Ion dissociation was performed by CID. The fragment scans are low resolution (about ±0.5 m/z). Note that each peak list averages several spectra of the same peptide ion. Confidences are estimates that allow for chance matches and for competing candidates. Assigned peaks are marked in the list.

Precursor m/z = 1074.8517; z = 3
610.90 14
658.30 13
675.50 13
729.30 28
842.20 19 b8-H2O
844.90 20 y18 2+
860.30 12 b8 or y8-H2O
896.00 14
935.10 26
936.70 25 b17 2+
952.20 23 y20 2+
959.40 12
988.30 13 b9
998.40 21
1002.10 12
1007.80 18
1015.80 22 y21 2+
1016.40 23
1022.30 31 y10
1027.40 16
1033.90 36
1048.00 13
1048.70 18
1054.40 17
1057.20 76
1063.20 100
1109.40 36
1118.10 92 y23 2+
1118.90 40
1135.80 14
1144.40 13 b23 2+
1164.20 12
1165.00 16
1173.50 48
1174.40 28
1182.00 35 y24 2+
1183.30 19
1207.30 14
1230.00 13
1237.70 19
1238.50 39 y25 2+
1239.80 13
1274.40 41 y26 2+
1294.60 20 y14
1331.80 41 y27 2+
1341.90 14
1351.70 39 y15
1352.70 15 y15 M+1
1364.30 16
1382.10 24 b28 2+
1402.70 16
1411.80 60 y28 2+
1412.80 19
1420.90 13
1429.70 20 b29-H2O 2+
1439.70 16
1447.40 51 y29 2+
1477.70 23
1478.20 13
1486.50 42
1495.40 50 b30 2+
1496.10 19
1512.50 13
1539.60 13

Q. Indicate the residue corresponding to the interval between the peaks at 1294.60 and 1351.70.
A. Delta = 57.10; match: glycine (G) (residue mass 57.02).

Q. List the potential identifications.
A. EAEAC(+57.02)DALQGFQLTHSLGGGTGSGM(+15.99)GTLLLSK
Estimated confidence: near certain

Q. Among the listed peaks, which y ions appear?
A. y10, y14, y15, y18, y20, y21, y23, y24, y25, y26, y27, y28 and y29.

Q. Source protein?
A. Tubulin beta chain (nda3, P05219), residues 123 to 154.

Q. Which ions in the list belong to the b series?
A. b9, b17, b23, b28 and b30.